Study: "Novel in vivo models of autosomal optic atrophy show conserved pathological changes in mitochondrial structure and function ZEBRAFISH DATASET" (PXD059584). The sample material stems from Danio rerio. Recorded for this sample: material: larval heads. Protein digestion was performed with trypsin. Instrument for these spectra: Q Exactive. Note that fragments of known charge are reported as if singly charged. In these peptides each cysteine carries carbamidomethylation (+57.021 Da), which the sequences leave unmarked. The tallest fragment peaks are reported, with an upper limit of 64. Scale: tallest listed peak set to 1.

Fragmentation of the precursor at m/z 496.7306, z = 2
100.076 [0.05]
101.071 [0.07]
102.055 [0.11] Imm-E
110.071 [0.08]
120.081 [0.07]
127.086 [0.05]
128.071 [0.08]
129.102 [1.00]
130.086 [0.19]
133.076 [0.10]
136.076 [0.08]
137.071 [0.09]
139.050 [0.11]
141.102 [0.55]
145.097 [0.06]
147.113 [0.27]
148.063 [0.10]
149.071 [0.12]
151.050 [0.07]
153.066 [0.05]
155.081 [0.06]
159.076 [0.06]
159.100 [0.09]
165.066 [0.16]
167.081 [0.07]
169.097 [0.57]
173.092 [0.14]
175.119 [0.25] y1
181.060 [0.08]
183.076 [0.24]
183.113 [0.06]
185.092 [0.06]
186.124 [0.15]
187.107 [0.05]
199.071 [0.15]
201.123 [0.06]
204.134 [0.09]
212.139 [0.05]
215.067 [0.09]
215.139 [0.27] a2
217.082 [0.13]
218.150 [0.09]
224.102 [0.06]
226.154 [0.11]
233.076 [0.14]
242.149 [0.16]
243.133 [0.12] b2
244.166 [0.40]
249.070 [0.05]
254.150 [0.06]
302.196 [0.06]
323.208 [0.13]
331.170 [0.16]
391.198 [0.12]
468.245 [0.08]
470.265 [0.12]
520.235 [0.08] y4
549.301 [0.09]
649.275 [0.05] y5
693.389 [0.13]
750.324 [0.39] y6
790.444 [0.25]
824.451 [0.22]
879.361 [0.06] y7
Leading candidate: LETEESER (prob. 90%)
Mods: none | Formula: C39H65N11O19 | Theoretical neutral mass: 991.4458 Da | Error: +0.8 ppm | Share of listed intensity explained: 14% | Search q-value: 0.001 | Protein match: Kinectin 1 (ktn1, E7F049) | Protein's organism: Danio rerio | Neutral mass: 991.447 Da | Order taken from the database: E5-E7